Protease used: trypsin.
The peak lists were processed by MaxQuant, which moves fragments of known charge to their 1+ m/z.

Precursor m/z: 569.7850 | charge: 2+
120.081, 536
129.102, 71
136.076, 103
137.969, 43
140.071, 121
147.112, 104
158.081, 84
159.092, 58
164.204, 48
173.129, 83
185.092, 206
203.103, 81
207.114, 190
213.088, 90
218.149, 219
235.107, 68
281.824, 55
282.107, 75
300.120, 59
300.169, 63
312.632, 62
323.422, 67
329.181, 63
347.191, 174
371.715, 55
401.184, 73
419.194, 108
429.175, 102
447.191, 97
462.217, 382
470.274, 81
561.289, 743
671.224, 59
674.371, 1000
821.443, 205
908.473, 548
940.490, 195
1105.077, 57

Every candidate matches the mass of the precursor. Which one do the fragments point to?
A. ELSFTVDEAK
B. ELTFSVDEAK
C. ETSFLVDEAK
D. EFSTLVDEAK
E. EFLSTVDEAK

C, sequence ETSFLVDEAK.

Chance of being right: 99%
Marked peaks:
immonium F	120.081
y1-H2O	129.102
y1	147.112
a2	203.103
internal-SF-CO	207.114
b2-H2O	213.088
y2	218.149
internal-SF	235.107
b3-H2O	300.120
y3-H2O	329.181
y3	347.191
b4-H2O	447.191
y4	462.217
y5	561.289
y6	674.371
y7	821.443
y8	908.473